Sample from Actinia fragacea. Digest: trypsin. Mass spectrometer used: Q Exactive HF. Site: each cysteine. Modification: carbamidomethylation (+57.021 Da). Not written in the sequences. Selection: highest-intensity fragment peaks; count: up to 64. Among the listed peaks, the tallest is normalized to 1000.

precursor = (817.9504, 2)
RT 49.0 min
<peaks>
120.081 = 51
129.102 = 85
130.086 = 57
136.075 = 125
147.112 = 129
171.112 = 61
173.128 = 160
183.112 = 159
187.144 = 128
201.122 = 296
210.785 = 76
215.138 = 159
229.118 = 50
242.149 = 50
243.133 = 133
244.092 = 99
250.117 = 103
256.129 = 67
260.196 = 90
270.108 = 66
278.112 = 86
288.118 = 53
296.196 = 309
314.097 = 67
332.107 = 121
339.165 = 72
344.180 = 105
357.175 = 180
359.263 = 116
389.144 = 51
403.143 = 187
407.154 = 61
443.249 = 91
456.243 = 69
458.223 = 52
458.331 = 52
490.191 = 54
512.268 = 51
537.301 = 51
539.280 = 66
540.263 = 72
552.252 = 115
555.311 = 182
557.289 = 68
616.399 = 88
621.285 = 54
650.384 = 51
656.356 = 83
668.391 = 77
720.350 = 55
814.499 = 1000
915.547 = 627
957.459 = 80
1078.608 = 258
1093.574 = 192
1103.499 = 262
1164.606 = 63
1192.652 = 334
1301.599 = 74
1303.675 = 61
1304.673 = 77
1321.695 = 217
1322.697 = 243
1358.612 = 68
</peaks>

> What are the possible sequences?
VTIENYTPTGTVVIK (prob. 99%)

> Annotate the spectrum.
y1-H2O = 129.102; y1-NH3 = 130.086; Y immonium = 136.075; y1 = 147.112; a2 = 173.128; b2-H2O = 183.112; internal-TI-CO = 187.144; b2 = 201.122; internal-TI = 215.138; internal-IE = 243.133; internal-EN = 244.092; internal-NY-CO = 250.117; internal-PTG = 256.129; y2 = 260.196; internal-NY = 278.112; b3-H2O = 296.196; internal-IEN-H2O = 339.165; internal-TIE = 344.180; internal-IEN = 357.175; y3 = 359.263; internal-ENY-H2O = 389.144; internal-ENY = 407.154; b4 = 443.249; internal-PTGTV = 456.243; internal-TIEN = 458.223; y4 = 458.331; b5-H2O = 539.280; b5-NH3 = 540.263; internal-PTGTVV = 555.311; b5 = 557.289; y6 = 616.399; b6 = 720.350; y8 = 814.499; y9 = 915.547; y10 = 1078.608; y11 = 1192.652; y12-H2O = 1303.675; y12-NH3 = 1304.673; y12 = 1321.695; y12 isotope = 1322.697

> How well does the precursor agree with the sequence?
Error -3.9 ppm vs. calculated m/z 817.9536.

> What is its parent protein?
Protocadherin-like protein (LOC116305383, A0A6P8IZC5, Actinia tenebrosa), residues 1098 to 1112.

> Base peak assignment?
m/z 814.499 is y8: the last 8 residues (PTGTVVIK), charge 1+.